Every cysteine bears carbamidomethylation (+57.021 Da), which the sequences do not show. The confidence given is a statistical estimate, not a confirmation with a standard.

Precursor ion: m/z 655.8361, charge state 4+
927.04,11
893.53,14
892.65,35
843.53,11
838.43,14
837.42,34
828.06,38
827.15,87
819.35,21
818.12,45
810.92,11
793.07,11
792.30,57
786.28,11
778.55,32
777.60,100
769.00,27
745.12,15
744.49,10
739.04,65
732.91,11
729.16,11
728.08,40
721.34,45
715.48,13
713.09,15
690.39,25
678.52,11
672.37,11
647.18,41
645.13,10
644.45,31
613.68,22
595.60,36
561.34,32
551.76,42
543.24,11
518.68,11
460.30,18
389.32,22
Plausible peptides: {"VEANADDQIAKDLAVVMFETATLR": "99%"}
Elemental formula: C113H186N30O39S
Monoisotopic mass: 2619.3214 Da
Bonds covered: 8 of 23
Observed mass: 2619.315 Da
Peaks accounted for: 389.32 [y3] | 460.30 [y4] | 561.34 [y5] | 690.39 [y6] | 837.42 [y7] | 728.08 [b14++] | 777.60 [b15++] | 827.15 [b16++] | 892.65 [b17++] | 672.37 [y6-H2O] | 818.12 [b16-H2O++] | 838.43 [y7 13C]

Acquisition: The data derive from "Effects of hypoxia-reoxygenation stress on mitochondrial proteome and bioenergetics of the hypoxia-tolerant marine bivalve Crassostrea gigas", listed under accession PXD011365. Material from Magallana gigas was analysed. Sample details: material: gill mitochondria; extract: phosphoprotein-enriched mitochondrial proteins. Protein digestion was performed with trypsin. Low-resolution MS/MS; allow 0.5 m/z on fragment masses.